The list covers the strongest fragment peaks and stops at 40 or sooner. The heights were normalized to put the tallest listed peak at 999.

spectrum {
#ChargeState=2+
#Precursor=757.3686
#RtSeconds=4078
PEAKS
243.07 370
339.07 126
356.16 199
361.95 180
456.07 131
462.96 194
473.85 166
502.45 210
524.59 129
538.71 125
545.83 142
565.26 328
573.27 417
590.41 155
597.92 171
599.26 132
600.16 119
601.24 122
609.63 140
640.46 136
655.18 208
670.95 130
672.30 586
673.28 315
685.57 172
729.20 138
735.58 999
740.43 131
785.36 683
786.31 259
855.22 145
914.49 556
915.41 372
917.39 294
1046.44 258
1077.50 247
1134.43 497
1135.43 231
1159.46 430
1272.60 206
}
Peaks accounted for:
y(7): 785.36
y(6): 672.30
y(8): 914.49
y(10): 1134.43
y(5): 573.27
y(8) 13C: 915.41
y(6) 13C: 673.28
y(7) 13C: 786.31
y(9): 1077.50
y(10) 13C: 1135.43
b(3)-H2O: 361.95
b(6): 729.20
y(11)-H2O++: 640.46
b(5): 600.16
Likeliest peptide: DTYGYEIVAVNNR
Probability: 0.99
Mods: none; Monoisotopic mass: 1512.7209 Da; Cleavages seen: 6 of 12; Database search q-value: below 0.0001; Neutral mass: 1512.723 Da; Order not fixed by the main ion series: D1-Y3, A9-R13

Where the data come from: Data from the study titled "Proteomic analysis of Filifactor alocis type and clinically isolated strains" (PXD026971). Source species: Filifactor alocis. Sample details: material: cells; medium: fastidious anaerobe agar; time: 3 days; extract: tryptic digest (PreOmics iST). The peptides come from proteins digested with trypsin. Spectra were recorded on Orbitrap Fusion using HCD fragmentation. Expect fragment mass errors of up to 0.5 m/z.